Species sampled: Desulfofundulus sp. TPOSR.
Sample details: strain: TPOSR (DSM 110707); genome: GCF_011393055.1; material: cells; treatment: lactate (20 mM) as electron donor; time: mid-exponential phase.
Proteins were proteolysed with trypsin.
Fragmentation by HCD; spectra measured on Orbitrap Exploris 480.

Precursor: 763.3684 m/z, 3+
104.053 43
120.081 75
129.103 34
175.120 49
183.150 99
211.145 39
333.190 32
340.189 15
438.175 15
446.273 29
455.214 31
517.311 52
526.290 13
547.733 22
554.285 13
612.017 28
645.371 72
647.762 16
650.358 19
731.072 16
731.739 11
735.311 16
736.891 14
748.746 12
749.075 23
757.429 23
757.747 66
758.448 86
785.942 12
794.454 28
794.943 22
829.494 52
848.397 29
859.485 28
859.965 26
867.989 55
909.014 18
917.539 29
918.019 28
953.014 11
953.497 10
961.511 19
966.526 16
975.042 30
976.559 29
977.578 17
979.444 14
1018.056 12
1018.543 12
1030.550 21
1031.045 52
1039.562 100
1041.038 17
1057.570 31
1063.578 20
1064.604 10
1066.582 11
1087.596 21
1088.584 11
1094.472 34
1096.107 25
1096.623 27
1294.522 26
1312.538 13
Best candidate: AGDGHPAEIMDMSFALQALSAR (prob. 99%)
Elemental formula: C97H154N28O32S2
Calculated monoisotopic mass: 2287.0725 Da
Mass error: +4.7 ppm
Share of listed intensity explained: 39%
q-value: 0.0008
Stretches of unproven order: A1-H5, P6-E8, S20-A21
Annotated peaks: 758.45 -> y7 | 120.08 -> imm. F | 645.37 -> y6 | 517.31 -> y5 | 829.49 -> y8 | 175.12 -> y1 | 104.05 -> imm. M | 1094.47 -> b11 | 333.19 -> y3 | 446.27 -> y4 | 976.56 -> y9 | 848.40 -> b9 | 1294.52 -> b13-H2O | 547.73 -> b11²⁺ | 1063.58 -> y10 | 647.76 -> b13-H2O²⁺ | 735.31 -> b8 | 438.18 -> b5 | 979.44 -> b10 | 1312.54 -> b13